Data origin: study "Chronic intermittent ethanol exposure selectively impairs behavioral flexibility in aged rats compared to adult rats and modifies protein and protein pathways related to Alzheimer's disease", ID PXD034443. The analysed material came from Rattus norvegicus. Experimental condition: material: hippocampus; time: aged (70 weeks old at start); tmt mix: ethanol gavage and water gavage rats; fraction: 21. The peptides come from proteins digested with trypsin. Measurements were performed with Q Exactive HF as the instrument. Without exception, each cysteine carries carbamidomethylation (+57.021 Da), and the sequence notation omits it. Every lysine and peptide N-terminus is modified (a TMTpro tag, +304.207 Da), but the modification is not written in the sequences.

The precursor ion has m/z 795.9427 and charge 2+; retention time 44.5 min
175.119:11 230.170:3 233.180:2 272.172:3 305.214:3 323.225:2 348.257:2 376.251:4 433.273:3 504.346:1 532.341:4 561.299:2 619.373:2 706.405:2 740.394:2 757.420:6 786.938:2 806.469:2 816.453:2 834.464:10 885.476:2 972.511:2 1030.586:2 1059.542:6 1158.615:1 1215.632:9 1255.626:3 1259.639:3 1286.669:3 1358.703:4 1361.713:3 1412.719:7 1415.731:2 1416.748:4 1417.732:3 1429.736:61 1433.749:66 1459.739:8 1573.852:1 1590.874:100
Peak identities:
| m/z | ion |
|---|---|
| 175.119 | y1+ |
| 561.299 | y5+ |
| 757.420 | y7+ |
| 885.476 | y8+ |
| 972.511 | y9+ |
| 1059.542 | y10+ |
| 1158.615 | y11+ |
| 1215.632 | y12+ |
| 376.251 | b1+ |
| 433.273 | b2+ |
| 532.341 | b3+ |
| 619.373 | b4+ |
| 706.405 | b5+ |
| 834.464 | b6+ |
| 1030.586 | b8+ |
| 740.394 | y7-NH3+ |
| 816.453 | b6-H2O+ |
| 348.257 | a1+ |
| 504.346 | a3+ |
| 806.469 | a6+ |
| 786.938 | prec-H2O++ |
| 1590.874 | prec+ |
| 305.214 | intact tag |
Top candidate: AGVSSQPVSLADR (confident)
Calculated mass: 1589.8698 Da
Mass error: +0.7 ppm
Backbone bonds with an ion: 8 of 12
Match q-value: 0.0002
Protein match: Endosome-lysosome associated apoptosis and autophagy regulator 1 (Elapor1, F1MAB2)
Species: Rattus norvegicus